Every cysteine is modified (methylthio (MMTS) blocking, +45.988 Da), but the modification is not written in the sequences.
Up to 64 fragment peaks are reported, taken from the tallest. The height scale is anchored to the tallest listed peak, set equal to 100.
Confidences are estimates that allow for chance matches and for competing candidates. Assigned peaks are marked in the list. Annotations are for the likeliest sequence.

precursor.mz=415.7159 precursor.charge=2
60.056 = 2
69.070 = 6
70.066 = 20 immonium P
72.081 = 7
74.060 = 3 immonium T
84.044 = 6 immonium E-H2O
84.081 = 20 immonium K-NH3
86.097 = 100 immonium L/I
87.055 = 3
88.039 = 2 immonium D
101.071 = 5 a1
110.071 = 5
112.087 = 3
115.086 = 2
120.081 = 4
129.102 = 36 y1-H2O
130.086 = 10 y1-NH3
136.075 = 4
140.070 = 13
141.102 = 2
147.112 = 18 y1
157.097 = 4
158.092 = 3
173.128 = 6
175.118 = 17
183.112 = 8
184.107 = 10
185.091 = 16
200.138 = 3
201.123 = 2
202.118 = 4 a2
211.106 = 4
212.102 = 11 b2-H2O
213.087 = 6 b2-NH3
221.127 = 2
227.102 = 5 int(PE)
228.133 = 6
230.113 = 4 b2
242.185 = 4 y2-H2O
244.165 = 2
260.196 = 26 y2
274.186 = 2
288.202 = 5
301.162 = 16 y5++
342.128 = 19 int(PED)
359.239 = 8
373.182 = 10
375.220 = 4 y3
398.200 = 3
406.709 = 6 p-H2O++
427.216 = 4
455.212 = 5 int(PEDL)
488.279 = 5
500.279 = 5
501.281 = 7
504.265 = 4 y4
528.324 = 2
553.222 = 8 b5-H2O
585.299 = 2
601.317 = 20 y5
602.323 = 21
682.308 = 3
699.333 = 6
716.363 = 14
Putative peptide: QTPEDLK (99%)
Mods: none | Chemical formula: C35H59N9O14 | Calculated mass: 829.4181 Da | Matched intensity: 62% | Backbone bonds with an ion: 5 of 6 | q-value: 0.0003 | From protein: E3 ubiquitin-protein ligase RSP5 (RSP5, P39940) | Precursor neutral mass: 829.417 Da | Order taken from the database: Q1-T2

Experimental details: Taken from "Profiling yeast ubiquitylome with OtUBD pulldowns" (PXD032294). The biological source of the sample is Saccharomyces cerevisiae. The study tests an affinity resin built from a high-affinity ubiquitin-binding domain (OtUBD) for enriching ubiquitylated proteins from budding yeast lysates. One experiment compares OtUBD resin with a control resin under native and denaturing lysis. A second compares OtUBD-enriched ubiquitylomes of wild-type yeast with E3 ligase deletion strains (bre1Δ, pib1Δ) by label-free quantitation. Proteins were digested with trypsin. Recorded on Q Exactive.